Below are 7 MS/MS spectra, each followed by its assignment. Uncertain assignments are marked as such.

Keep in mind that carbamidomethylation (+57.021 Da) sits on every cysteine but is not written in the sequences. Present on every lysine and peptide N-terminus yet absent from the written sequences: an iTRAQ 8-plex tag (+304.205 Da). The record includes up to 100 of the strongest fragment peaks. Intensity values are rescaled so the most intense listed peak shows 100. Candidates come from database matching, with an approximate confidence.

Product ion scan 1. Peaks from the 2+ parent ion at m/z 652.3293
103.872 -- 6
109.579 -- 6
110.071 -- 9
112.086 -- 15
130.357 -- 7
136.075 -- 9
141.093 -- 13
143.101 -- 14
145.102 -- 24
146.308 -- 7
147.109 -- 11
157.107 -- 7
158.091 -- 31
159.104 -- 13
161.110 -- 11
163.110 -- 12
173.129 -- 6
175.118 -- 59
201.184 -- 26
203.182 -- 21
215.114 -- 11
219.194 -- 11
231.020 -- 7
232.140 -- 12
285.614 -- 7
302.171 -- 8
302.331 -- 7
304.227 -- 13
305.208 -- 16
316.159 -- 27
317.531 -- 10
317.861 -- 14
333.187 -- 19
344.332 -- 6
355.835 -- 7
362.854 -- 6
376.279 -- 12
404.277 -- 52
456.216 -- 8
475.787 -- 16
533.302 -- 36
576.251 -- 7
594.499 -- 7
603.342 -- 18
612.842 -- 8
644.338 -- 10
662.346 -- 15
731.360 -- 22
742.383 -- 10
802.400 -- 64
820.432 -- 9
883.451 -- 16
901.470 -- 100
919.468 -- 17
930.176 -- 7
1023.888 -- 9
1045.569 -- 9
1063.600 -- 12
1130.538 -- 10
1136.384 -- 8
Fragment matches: y(1) = 175.12; y(2) = 232.14; y(3) = 333.19; y(5) = 533.30; y(6) = 662.35; b(1) = 404.28; y(1)-H2O = 157.11; y(1)-NH3 = 158.09; y(2)-NH3 = 215.11; y(3)-NH3 = 316.16; y(6)-H2O = 644.34; y(7)-H3PO4 = 731.36; y(8)-H3PO4 = 802.40; a(1) = 376.28; parent-H3PO4++ = 603.34; int. SIT = 302.17; imm R-NH3 = 112.09; whole tag = 305.21
Putative peptide: VAS[Phospho]ESITGR (prob. 98%)
Monoisotopic mass: 1302.6488 Da

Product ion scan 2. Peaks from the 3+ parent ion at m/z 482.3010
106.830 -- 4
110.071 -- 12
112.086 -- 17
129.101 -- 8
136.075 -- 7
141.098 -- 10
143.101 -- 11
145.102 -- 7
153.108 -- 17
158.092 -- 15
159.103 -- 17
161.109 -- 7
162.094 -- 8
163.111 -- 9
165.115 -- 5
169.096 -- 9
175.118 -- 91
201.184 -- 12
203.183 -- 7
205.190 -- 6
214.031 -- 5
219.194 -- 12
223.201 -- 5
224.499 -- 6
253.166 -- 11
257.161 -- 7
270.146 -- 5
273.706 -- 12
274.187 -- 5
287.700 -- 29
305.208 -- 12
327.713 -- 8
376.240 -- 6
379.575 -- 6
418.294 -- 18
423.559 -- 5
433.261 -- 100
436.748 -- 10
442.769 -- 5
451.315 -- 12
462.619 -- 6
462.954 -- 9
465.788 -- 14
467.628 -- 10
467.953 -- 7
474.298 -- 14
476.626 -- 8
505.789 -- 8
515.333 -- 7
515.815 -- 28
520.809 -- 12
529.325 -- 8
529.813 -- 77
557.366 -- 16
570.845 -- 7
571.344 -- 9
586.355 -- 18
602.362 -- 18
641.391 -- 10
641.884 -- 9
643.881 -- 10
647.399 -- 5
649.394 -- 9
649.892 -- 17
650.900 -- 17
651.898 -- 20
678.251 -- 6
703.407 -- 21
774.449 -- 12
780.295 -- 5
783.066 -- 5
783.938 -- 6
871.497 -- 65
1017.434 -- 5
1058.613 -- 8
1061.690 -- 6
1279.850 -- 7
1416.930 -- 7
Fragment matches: y(1) = 175.12; y(2) = 274.19; y(4) = 515.33; y(5) = 602.36; y(6) = 703.41; y(7) = 774.45; y(8) = 871.50; b(1) = 418.29; b(2)++ = 287.70; b(6)++ = 465.79; b(7) = 1058.61; b(7)++ = 529.81; b(8)++ = 586.36; y(1)-NH3 = 158.09; y(2)-NH3 = 257.16; y(9)-NH3++ = 505.79; b(2)-NH3 = 557.37; b(3)-NH3++ = 327.71; b(7)-H2O++ = 520.81; parent-NH3+++ = 476.63; int. PA = 169.10; int. PAT = 270.15; imm R-NH3 = 112.09; whole tag = 305.21
Putative peptide: IRPATSQLVR (prob. 99%)
Monoisotopic mass: 1443.8829 Da

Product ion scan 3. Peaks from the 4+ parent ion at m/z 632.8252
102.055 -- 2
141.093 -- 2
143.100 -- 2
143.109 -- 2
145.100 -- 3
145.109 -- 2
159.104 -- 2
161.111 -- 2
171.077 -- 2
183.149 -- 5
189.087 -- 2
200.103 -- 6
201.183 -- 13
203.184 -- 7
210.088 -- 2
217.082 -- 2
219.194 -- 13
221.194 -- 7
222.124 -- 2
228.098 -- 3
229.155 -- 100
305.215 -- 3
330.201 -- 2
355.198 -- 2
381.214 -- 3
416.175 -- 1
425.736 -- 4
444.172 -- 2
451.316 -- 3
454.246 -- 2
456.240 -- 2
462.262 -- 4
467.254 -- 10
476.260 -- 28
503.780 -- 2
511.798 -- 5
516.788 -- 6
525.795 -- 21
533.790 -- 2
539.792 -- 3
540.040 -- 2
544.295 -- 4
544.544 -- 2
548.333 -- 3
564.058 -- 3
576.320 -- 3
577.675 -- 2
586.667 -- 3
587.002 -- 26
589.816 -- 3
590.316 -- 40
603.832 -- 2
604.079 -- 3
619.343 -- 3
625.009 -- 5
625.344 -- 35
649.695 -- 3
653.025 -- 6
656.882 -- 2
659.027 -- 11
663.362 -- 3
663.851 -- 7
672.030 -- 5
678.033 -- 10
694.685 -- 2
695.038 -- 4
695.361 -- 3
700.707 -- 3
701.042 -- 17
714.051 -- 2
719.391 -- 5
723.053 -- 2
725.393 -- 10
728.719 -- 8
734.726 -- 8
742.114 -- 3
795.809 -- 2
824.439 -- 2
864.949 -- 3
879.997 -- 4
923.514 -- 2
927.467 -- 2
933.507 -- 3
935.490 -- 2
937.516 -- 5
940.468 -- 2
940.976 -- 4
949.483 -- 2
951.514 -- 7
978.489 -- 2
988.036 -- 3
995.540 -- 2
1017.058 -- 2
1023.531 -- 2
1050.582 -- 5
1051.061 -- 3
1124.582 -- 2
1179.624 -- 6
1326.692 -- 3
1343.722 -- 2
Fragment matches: y(2) = 229.16; y(3) = 330.20; b(6)++ = 425.74; b(7) = 951.51; b(7)++ = 476.26; b(8) = 1050.58; b(8)++ = 525.80; b(9) = 1179.62; b(9)++ = 590.32; b(10) = 1326.69; b(10)++ = 663.85; b(11)++ = 880.00; b(11)+++ = 587.00; b(12)++ = 937.52; b(12)+++ = 625.34; b(13)++ = 988.04; b(13)+++ = 659.03; b(14)+++ = 678.03; y(5)-H3PO4 = 456.24; b(7)-H2O = 933.51; b(7)-H2O++ = 467.25; b(8)-H2O++ = 516.79; b(15)-H3PO4++ = 1051.06; a(7) = 923.51; int. ST-H2O = 171.08; int. ST = 189.09; int. DT = 217.08; int. KD = 548.33; int. EFKD = 824.44; imm E = 102.06; whole tag = 305.22
Putative peptide: RSASGSTVEFKDTGS[Phospho]TPI (prob. 60%); alternatively RSASGSTVEFKDTGST[Phospho]PI (prob. 25%); alternatively RSASGSTVEFKDT[Phospho]GSTPI (prob. 10%)

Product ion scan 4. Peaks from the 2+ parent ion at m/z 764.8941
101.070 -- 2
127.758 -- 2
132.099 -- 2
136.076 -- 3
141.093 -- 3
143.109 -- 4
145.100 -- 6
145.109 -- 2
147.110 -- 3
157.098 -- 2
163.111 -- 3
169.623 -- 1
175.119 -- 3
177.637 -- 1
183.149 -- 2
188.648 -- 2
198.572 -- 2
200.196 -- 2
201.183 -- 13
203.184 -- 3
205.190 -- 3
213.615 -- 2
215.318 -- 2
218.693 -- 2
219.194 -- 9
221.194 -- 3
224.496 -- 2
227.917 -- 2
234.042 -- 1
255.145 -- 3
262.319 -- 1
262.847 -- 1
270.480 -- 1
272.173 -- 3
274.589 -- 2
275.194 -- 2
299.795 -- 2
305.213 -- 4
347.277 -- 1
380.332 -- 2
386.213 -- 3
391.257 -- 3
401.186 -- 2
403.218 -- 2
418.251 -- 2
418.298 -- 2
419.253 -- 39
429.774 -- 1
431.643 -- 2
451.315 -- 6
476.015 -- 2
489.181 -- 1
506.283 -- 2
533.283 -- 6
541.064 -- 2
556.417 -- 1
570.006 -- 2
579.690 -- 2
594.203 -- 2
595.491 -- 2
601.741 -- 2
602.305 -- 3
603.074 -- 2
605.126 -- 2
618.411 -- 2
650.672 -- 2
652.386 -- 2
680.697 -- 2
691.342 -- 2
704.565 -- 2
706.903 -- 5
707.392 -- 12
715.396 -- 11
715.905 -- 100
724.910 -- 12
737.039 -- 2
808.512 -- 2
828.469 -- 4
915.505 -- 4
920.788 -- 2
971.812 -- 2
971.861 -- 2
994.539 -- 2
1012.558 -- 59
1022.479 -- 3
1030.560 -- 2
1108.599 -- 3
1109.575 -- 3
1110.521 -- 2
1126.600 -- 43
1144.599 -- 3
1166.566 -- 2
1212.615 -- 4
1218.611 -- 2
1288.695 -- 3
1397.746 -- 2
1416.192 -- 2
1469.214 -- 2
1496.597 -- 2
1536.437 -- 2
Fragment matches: y(1) = 175.12; y(2) = 272.17; y(4) = 386.21; y(5) = 533.28; y(10) = 1110.52; b(1) = 419.25; y(2)-NH3 = 255.15; y(6)-H3PO4 = 602.31; y(7)-H3PO4 = 715.40; y(8)-H3PO4 = 828.47; y(9)-H3PO4 = 915.51; y(10)-H3PO4 = 1012.56; a(1) = 391.26; parent-H3PO4++ = 715.91; whole tag = 305.21
Putative peptide: NPSIIS[Phospho]FGGPR (prob. 98%)
Monoisotopic mass: 1527.7753 Da

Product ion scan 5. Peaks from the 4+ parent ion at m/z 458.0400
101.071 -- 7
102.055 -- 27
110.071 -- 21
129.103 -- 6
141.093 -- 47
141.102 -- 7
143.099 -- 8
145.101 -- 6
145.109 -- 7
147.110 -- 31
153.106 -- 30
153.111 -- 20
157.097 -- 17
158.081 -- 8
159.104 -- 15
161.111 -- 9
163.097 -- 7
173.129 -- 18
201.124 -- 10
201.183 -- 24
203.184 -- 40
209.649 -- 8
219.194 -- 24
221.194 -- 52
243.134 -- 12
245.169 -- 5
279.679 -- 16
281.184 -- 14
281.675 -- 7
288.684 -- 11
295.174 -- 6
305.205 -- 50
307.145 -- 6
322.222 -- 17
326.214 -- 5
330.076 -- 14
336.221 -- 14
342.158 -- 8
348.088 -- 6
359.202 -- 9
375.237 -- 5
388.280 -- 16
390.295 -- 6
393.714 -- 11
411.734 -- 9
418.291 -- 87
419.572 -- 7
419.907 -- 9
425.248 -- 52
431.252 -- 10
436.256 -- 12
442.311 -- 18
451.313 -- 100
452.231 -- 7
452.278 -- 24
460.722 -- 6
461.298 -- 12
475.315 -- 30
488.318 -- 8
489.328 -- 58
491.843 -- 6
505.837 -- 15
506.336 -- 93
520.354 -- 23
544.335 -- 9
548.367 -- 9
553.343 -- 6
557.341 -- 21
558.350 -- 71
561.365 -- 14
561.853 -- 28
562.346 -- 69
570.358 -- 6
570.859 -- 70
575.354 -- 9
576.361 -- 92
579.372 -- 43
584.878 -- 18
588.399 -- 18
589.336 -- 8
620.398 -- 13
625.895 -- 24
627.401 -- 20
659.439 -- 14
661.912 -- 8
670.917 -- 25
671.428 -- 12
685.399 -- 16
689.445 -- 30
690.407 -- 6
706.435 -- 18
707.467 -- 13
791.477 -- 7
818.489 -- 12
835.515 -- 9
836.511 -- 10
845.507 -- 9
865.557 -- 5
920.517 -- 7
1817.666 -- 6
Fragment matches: y(1) = 451.31; y(2) = 579.37; y(3)++ = 506.34; y(4)++ = 570.86; y(5)++ = 627.40; y(6)++ = 670.92; y(7)++ = 706.44; b(1) = 418.29; b(2) = 489.33; b(3) = 576.36; b(4) = 689.45; b(5) = 818.49; b(6)++ = 625.90; y(2)-H2O = 561.37; y(2)-NH3 = 562.35; y(2)-NH3++ = 281.68; y(4)-H2O++ = 561.85; y(6)-H2O++ = 661.91; b(3)-H2O = 558.35; b(4)-H2O = 671.43; a(1) = 390.30; a(3) = 548.37; int. SL-CO = 173.13; int. SL = 201.12; int. LE = 243.13; int. EKQ = 690.41; imm Q = 101.07; imm E = 102.06; whole tag = 305.21
Putative peptide: LASLEKQK (prob. 99%)
Monoisotopic mass: 1828.1550 Da

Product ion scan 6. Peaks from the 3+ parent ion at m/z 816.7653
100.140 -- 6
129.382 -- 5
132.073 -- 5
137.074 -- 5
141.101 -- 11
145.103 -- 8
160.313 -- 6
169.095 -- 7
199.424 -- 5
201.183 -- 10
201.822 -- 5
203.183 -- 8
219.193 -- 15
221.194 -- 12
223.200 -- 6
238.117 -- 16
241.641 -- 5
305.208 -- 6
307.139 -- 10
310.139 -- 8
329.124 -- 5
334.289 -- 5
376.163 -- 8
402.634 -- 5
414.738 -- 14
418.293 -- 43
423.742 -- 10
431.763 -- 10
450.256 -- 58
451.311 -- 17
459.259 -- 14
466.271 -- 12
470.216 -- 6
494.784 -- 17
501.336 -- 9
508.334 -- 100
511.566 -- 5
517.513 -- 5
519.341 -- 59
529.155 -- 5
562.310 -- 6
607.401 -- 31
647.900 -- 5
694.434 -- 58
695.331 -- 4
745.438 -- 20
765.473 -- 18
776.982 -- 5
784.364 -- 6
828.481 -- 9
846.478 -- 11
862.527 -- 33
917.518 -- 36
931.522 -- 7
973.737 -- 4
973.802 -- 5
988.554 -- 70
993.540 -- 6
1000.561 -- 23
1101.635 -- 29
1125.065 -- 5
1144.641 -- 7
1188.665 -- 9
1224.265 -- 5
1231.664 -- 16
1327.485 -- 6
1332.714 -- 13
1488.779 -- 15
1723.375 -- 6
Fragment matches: y(1) = 451.31; y(2) = 508.33; y(3) = 607.40; y(4) = 694.43; y(5) = 765.47; y(6) = 862.53; y(6)++ = 431.76; b(1) = 418.29; b(2) = 519.34; b(4) = 745.44; b(5) = 846.48; b(6) = 917.52; b(7) = 988.55; b(8) = 1101.64; b(9) = 1188.67; b(11) = 1332.71; y(7)-H3PO4++ = 466.27; b(2)-H2O = 501.34; b(5)-H2O = 828.48; b(13)-H3PO4 = 1488.78; int. PA-CO = 141.10; int. PA = 169.10; int. PETAA = 470.22; whole tag = 305.21
Putative peptide: ITPETAALSGSSS[Phospho]PASVGK (prob. 90%); alternatively ITPETAALSGSS[Phospho]SPASVGK (prob. 5%)
Monoisotopic mass: 2447.2770 Da

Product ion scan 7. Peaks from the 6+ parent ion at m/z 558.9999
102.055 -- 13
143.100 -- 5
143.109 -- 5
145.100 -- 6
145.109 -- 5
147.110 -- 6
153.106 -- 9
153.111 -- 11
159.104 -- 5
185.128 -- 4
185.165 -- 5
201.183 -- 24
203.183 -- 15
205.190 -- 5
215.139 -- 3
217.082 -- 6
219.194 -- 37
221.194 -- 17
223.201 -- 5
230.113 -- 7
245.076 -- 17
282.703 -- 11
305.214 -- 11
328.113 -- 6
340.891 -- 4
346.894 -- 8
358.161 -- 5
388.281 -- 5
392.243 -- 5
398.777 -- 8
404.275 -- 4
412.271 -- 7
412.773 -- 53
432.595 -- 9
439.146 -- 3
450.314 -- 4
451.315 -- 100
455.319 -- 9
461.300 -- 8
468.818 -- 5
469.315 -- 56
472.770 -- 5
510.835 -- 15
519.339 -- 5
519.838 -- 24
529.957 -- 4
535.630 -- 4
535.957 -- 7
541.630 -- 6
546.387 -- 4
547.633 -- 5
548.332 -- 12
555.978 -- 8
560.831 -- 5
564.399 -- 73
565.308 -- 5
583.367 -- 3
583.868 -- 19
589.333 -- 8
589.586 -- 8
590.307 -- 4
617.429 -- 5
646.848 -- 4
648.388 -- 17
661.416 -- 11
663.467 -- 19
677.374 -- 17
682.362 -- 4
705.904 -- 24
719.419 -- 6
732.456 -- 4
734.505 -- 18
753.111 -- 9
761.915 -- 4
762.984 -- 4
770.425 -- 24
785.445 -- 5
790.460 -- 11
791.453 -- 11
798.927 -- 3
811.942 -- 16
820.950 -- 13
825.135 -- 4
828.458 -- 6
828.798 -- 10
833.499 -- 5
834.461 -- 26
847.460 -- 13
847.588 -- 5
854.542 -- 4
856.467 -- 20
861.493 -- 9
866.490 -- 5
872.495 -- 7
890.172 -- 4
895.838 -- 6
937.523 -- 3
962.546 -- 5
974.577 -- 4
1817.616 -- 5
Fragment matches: y(1) = 451.32; y(2) = 564.40; y(2)++ = 282.70; y(3) = 663.47; y(4) = 734.51; y(5) = 847.59; y(10)++ = 854.54; b(1) = 392.24; b(2)++ = 412.77; b(3)++ = 469.32; b(4)++ = 519.84; b(5)++ = 583.87; b(6)++ = 648.39; b(7)++ = 705.90; b(8)++ = 770.43; b(9)++ = 820.95; b(10)++ = 856.47; b(12)+++ = 753.11; b(13)+++ = 791.45; b(14)+++ = 834.46; b(16)+++ = 895.84; y(2)-H2O = 546.39; b(4)-H2O++ = 510.84; b(8)-NH3++ = 761.92; b(9)-H2O++ = 811.94; b(10)-H2O++ = 847.46; int. AL = 185.13; int. LT = 215.14; int. ED-CO = 217.08; int. TQ = 230.11; int. ED = 245.08; int. DEI = 358.16; int. KD = 548.33; int. ALK = 617.43; int. LKD = 661.42; int. KDE = 677.37; int. ALKD = 732.46; int. LKDE = 790.46; imm E = 102.06; whole tag = 305.21
Putative peptide: SKLTQEDETALKDEIAVLK as its M+1 isotope (prob. 99%)
Monoisotopic mass: 3346.9634 Da

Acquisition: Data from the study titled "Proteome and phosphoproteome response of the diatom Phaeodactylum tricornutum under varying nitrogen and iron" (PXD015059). In terms of species, the sample is from Phaeodactylum tricornutum. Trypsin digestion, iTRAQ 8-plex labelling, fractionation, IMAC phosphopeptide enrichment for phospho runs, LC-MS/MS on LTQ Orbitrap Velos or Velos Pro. Data acquired on LTQ Orbitrap Velos.